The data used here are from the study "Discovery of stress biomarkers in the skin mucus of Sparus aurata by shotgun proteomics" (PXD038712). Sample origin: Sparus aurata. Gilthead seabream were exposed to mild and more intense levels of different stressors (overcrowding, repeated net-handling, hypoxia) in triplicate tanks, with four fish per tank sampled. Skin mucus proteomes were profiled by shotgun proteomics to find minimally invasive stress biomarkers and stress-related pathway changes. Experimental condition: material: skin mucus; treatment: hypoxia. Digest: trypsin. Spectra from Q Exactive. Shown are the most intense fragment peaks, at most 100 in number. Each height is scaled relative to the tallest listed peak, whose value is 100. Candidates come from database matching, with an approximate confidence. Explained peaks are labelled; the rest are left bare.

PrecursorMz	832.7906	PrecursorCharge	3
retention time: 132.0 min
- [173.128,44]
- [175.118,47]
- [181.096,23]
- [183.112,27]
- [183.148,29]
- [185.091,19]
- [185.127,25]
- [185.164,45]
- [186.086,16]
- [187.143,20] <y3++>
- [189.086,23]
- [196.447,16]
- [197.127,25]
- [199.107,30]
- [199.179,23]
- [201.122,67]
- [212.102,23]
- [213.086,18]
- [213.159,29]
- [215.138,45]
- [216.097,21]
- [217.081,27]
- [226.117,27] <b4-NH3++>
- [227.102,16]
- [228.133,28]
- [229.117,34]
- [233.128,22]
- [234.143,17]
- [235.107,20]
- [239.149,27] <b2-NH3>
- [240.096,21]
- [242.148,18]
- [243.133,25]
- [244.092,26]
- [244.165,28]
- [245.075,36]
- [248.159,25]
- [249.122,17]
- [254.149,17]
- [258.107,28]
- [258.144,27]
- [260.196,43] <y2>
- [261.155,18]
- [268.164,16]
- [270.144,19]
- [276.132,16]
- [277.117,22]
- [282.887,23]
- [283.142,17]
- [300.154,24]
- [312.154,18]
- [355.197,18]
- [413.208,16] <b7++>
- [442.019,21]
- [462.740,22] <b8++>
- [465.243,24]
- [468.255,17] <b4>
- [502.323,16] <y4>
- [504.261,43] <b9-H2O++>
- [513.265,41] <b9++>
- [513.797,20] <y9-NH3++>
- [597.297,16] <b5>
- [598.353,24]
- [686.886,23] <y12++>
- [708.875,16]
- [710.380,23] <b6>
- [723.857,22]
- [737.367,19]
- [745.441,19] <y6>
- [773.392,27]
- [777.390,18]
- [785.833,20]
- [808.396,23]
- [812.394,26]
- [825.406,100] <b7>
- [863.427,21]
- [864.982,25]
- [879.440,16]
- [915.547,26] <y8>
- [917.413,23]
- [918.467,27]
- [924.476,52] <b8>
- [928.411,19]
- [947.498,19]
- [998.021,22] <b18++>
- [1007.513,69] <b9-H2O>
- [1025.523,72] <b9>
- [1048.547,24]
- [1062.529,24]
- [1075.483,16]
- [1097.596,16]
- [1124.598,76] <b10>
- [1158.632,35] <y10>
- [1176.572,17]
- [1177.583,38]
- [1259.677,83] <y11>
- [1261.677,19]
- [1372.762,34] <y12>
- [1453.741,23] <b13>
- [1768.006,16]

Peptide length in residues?
22 residues.

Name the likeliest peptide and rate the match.
1. VRPDELDVTVLTDQGLKDELLK (prob. 99%)

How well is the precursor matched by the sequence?
The error is +0.7 ppm, given a calculated m/z of 832.7900.

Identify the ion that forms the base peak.
The peak at m/z 825.406 is the ion b7, which here means the first 7 residues (VRPDELD), charge 1+.